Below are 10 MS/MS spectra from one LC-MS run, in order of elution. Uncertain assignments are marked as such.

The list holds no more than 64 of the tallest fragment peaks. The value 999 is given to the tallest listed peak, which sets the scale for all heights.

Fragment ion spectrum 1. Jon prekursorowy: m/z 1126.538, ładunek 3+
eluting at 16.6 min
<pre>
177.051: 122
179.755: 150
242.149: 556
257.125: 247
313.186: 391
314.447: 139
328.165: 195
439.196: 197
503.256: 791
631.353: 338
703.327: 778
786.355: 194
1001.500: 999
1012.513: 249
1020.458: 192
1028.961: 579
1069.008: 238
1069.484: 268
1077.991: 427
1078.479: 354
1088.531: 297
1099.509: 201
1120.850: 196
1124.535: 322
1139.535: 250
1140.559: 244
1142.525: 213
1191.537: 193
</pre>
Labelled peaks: 503.26 y5; 631.35 y6; 1001.50 y10; 1088.53 y11; 242.15 b2; 313.19 b3; 1120.85 parent-NH3 3+; 257.13 int(QQ)
Likeliest peptide: IQAQQQATKPSKEVSGPNETS(ph)SPGSEKPSGSR (20%); alternatively IQAQQQATKPSKEVS(ph)GPNETSSPGSEKPSGSR (10%); alternatively IQAQQQATKPS(ph)KEVSGPNETSSPGSEKPSGSR (10%); alternatively IQAQQQATKPSKEVSGPNETSS(ph)PGSEKPSGSR (5%)
These differ only in where the modification sits.
Observed mass: 3376.592 Da

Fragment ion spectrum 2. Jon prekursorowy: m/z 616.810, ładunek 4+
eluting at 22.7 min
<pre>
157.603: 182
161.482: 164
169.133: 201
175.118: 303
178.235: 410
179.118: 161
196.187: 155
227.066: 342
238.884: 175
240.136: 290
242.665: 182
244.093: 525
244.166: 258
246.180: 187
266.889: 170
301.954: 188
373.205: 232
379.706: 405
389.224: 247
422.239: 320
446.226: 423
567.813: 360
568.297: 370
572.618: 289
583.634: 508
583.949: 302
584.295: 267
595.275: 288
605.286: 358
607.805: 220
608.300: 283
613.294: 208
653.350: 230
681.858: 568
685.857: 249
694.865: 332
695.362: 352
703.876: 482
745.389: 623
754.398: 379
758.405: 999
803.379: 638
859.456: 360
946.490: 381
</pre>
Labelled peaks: 446.23 y4; 803.38 y15 2+; 758.41 b6; 379.71 b6 2+; 859.46 b7; 240.14 b2-H2O; 754.40 b14-H2O 2+
Likeliest peptide: KEQKPFTPASPVQST(ph)PSKPSDK (30%); alternatively KEQKPFTPAS(ph)PVQSTPSKPSDK (15%); alternatively KEQKPFT(ph)PASPVQSTPSKPSDK (5%)
These differ only in where the modification sits.
Observed mass: 2463.211 Da

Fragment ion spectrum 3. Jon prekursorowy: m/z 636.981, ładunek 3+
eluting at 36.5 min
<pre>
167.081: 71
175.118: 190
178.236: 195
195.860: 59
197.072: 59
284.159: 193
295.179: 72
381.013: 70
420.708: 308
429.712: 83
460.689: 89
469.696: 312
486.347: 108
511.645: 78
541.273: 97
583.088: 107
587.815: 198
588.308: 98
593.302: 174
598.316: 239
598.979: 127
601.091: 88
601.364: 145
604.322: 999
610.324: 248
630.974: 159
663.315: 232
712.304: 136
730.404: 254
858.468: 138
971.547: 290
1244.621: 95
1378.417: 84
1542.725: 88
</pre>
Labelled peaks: 175.12 y1; 486.35 y4; 601.36 y5; 730.40 y6; 858.47 y7; 971.55 y8; 469.70 b8 2+; 712.30 b12 2+; 284.16 b5-H3PO4 2+; 420.71 b8-H3PO4 2+; 460.69 b8-H2O 2+; 541.27 b10-H3PO4 2+; 663.32 b12-H3PO4 2+; 604.32 parent-H3PO4 3+; 630.97 parent-H2O 3+
Likeliest peptide: GRRQS(ph)GTDLQEDVIVR (85%); alternatively GRRQSGT(ph)DLQEDVIVR (5%)
These differ only in where the modification sits.
Mods: phosphorylation on S5 | Backbone bonds with an ion: 6 of 15 | Observed mass: 1907.921 Da | Residues the ladder does not order: G1-D8, V13-V15

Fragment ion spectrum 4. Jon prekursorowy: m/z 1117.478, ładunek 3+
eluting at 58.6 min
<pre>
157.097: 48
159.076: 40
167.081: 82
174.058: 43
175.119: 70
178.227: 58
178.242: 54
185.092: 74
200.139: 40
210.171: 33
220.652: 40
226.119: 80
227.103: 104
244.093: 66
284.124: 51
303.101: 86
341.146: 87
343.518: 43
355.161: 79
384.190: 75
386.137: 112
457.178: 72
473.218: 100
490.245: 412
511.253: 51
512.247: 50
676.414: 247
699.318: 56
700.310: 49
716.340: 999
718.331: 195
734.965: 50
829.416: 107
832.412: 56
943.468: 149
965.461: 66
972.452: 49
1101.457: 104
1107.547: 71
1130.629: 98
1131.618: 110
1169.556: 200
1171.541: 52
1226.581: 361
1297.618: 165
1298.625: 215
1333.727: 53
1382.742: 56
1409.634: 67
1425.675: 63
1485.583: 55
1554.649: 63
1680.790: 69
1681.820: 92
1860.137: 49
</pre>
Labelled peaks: 175.12 y1; 490.25 y4; 716.34 y6; 829.42 y7; 943.47 y8; 1169.56 y10; 1226.58 y11; 1297.62 y12; 1425.68 y13; 1680.79 y16; 174.06 b1; 303.10 b2; 473.22 y4-NH3; 699.32 y6-NH3; 386.14 b3-H2O; 457.18 b4-H2O; 1101.46 b10-H3PO4; 157.10 int(PS-CO); 159.08 int(AS); 167.08 int(PS-H2O); 185.09 int(PS); 200.14 int(AK); 226.12 int(AGP); 227.10 int(PE); 244.09 int(EN); 284.12 int(GPE); 341.15 int(PEN); 355.16 int(AGPE); 384.19 int(PSAQ); 512.25 int(PSAQAG); 1298.63 y12 isotope
Likeliest peptide: (ac)-METAKDGEQS(ph)PSEASPSAQAGPENIPEPMSR (50%); alternatively (ac)-MET(ph)AKDGEQSPSEASPSAQAGPENIPEPMSR (20%); alternatively (ac)-METAKDGEQSPSEAS(ph)PSAQAGPENIPEPMSR (15%)
These differ only in where the modification sits.
Observed mass: 3349.412 Da

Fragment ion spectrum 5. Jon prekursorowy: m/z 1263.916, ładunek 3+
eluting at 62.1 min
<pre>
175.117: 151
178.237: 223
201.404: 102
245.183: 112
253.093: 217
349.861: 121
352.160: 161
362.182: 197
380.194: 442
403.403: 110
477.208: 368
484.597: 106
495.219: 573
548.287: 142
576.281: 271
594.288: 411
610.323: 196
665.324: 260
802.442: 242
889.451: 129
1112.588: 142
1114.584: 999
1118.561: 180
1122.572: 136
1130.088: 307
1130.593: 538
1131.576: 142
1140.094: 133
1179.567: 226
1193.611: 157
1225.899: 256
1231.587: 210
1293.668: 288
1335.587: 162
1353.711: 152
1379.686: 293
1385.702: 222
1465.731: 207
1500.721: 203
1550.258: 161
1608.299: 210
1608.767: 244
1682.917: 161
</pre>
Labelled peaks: 175.12 y1; 802.44 y8; 1114.58 y11; 380.19 b3; 495.22 b4; 594.29 b5; 665.32 b6; 1130.09 y23-H3PO4 2+; 362.18 b3-H2O; 477.21 b4-H2O; 576.28 b5-H2O; 1335.59 b14-H3PO4; 253.09 int(HD); 352.16 int(HDV); 1130.59 y23-H3PO4 2+ isotope
Likeliest peptide: EIHDVAGDGDSLGS(ph)PGPTRS(ph)PSLGNVPNTPASTISAR (30%); alternatively EIHDVAGDGDSLGS(ph)PGPTRSPS(ph)LGNVPNTPASTISAR (10%); alternatively EIHDVAGDGDS(ph)LGSPGPTRS(ph)PSLGNVPNTPASTISAR (10%)
These differ only in where the modification sits.
Observed mass: 3788.726 Da

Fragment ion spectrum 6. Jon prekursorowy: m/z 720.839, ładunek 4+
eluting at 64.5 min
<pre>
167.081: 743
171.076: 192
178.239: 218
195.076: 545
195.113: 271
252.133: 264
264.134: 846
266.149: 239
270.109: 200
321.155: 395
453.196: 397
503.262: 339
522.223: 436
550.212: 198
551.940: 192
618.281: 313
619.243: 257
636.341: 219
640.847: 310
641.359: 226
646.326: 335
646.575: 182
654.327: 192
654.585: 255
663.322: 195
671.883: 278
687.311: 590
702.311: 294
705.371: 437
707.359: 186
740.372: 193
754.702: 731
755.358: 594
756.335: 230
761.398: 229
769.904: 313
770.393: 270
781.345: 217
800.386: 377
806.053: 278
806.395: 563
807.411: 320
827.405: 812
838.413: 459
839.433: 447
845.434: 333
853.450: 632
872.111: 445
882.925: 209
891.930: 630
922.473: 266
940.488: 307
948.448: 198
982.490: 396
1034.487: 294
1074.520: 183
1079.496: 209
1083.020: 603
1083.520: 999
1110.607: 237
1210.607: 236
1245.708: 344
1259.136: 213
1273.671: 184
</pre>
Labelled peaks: 845.43 y7; 982.49 y8; 1110.61 y9; 640.85 y11 2+; 705.37 y12 2+; 769.90 y13 2+; 827.41 y14 2+; 551.94 y14 3+; 891.93 y15 2+; 1034.49 y18 2+; 1083.02 y19 2+; 754.70 y20 3+; 806.05 y22 3+; 838.41 y23 3+; 619.24 b6; 882.93 y15-H2O 2+; 1074.52 y19-NH3 2+; 252.13 int(PPG); 270.11 int(PGD); 503.26 int(PPGPPG); 806.40 y22 3+ isotope; 1083.52 y19 2+ isotope
Likeliest peptide: ISS(ph)PPGPPGDLEDEEGLKHLQQEAEK (70%); alternatively IS(ph)SPPGPPGDLEDEEGLKHLQQEAEK (30%)
These differ only in where the modification sits.
Observed mass: 2879.327 Da

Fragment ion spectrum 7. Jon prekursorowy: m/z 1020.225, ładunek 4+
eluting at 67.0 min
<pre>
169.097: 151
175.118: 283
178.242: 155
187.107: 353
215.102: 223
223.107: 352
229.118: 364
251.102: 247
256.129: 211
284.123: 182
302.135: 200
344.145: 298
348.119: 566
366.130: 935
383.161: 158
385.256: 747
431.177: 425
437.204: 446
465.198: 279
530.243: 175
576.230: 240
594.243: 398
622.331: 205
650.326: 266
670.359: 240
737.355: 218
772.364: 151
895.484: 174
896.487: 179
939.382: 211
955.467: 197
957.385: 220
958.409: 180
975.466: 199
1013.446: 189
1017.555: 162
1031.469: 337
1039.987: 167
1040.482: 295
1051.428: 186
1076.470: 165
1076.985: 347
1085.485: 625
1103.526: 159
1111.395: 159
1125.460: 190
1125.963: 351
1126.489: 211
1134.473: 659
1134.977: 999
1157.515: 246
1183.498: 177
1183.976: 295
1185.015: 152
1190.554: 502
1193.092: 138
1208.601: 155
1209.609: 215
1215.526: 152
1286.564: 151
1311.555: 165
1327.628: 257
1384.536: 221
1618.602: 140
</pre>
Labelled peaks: 175.12 y1; 975.47 y8; 1103.53 y9; 1190.55 y10; 1327.63 y11; 302.14 b3; 284.12 b3-H2O
Likeliest peptide: ATEGLY(ph)QANHKSIDKTEVC(cam)PWEIHSQSLLEDENR (50%); alternatively ATEGLYQANHKS(ph)IDKTEVC(cam)PWEIHSQSLLEDENR (5%)
These differ only in where the modification sits.
Observed mass: 4076.871 Da

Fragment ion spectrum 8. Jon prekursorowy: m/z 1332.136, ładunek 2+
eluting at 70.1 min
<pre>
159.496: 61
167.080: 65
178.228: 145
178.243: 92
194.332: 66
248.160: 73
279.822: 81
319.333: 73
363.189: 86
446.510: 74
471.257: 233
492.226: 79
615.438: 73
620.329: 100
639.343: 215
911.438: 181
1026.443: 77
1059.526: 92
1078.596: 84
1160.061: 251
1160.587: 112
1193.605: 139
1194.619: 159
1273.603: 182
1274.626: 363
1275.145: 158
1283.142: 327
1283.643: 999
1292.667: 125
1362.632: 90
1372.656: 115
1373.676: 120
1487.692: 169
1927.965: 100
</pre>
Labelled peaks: 248.16 y2; 363.19 y3; 492.23 y4; 620.33 y5; 911.44 y8; 1273.60 y11; 1372.66 y12; 1487.69 y13; 471.26 b5; 639.34 b7-H3PO4; 1078.60 b11-H3PO4; 1193.61 b12-H3PO4; 1292.67 b13-H3PO4; 1283.14 parent-H3PO4 2+
Likeliest peptide: KLGGDVS(ph)PTQIDVSQFGSFKEDTK (80%); alternatively KLGGDVSPT(ph)QIDVSQFGSFKEDTK (5%)
These differ only in where the modification sits.
Observed mass: 2662.257 Da

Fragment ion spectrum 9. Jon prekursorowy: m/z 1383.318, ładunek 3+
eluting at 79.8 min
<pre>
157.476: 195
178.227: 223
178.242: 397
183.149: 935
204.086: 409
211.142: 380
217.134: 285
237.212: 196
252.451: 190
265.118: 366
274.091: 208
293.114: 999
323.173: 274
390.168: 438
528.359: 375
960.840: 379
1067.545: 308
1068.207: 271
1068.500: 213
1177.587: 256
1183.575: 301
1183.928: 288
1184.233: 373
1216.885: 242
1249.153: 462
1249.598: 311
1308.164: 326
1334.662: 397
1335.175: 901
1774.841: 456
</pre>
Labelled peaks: 528.36 y4; 1774.84 y32 2+; 293.11 b2; 390.17 b3; 265.12 a2
Likeliest peptide: YEPIPFSASMNESTPTGITDHIAQGPEPNLEES(ph)PKRK (20%); alternatively YEPIPFSASMNES(ph)TPTGITDHIAQGPEPNLEESPKRK (15%); alternatively YEPIPFSAS(ph)MNESTPTGITDHIAQGPEPNLEESPKRK (10%); alternatively YEPIPFS(ph)ASMNESTPTGITDHIAQGPEPNLEESPKRK (5%)
These differ only in where the modification sits.
Observed mass: 4146.932 Da

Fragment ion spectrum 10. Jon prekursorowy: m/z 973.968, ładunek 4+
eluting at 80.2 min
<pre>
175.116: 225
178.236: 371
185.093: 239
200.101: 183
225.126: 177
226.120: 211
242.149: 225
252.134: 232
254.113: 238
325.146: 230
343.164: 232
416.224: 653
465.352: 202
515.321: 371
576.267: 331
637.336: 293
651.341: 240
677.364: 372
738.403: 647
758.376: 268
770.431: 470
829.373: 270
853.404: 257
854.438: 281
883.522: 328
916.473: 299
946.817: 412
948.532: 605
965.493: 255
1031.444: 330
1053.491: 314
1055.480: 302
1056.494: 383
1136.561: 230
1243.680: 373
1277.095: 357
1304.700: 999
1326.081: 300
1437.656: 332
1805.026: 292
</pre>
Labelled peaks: 175.12 y1; 416.22 y4; 515.32 b5; 770.43 b8; 883.52 b9; 1243.68 b13; 200.10 y4-NH3 2+; 829.37 y9-H3PO4; 1031.44 y11-H3PO4; 1437.66 y15-H3PO4
Likeliest peptide: KSSVLPSALTTSAPSSAVSVVSSVDPTHASDTGGES(ph)PGSR (55%); alternatively KSSVLPSALTTSAPSSAVSVVSSVDPTHASDT(ph)GGESPGSR (5%)
These differ only in where the modification sits.
Observed mass: 3891.843 Da

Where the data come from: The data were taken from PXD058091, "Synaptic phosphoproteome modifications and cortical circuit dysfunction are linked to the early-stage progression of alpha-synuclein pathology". Sample organism: Mus musculus. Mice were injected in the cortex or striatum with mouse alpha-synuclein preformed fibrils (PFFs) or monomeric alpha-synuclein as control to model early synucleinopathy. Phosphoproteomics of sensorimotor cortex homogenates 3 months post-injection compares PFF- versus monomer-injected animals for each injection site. Experimental condition: strain: C57; material: sensorimotor cortex homogenate; treatment: alpha-synuclein preformed fibrils; time: 3 months post-injection; extract: phosphopeptide enrichment (PolyMAC). The digesting enzyme was trypsin. Spectra from Orbitrap Fusion Lumos, fragmentation method HCD.